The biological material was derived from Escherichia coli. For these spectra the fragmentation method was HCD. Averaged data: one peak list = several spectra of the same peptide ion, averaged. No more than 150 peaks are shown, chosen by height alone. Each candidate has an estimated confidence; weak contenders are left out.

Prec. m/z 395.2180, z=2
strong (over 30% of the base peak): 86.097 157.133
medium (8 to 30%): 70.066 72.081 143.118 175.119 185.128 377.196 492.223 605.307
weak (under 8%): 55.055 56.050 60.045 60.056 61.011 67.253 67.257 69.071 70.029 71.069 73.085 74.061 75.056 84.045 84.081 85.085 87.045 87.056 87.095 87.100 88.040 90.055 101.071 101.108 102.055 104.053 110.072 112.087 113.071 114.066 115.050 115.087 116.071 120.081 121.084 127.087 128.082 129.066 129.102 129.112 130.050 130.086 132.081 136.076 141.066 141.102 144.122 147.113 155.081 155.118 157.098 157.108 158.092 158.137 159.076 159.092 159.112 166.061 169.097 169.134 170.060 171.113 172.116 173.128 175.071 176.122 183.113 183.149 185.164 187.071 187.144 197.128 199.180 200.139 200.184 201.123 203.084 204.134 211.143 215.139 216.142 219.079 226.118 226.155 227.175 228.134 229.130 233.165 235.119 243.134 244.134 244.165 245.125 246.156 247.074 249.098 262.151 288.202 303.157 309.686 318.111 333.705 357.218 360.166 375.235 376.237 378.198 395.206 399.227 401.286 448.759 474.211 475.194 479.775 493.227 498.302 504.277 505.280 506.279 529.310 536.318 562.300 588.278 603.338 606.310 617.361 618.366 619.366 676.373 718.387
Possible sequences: {"ALIDMAR": "99%"}
Modified residues: none; Formula: C33H60N10O10S; Share of listed intensity explained: 56%; Protein match: DNA polymerase III subunit alpha (dnaE, P10443); Location: 493-499; Stretches of unproven order: none
Ions assigned: immonium L/I 86.097 | immonium D 88.040 | immonium M 104.053 | immonium R-NH3 112.087 | immonium R 129.112 | y(1)-H2O 157.108 | a(2) 157.133 | y(1)-NH3 158.092 | a(2) isotope 158.137 | y(1) 175.119 | y(1) isotope 176.122 | b(2) 185.128 | internal LI-CO 199.180 | internal LI-CO isotope 200.184 | internal MA 203.084 | internal DM-CO 219.079 | internal LI 227.175 | y(2)-NH3 229.130 | y(2) 246.156 | internal DM 247.074 | y(5) 2+ 303.157 | internal DMA 318.111 | y(3)-NH3 360.166 | y(3) 377.196 | y(3) isotope 378.198 | y(4)-H2O 474.211 | y(4)-NH3 475.194 | y(4) 492.223 | y(4) isotope 493.227 | y(5)-NH3 588.278 | y(5) 605.307 | y(5) isotope 606.310 | y(6) 718.387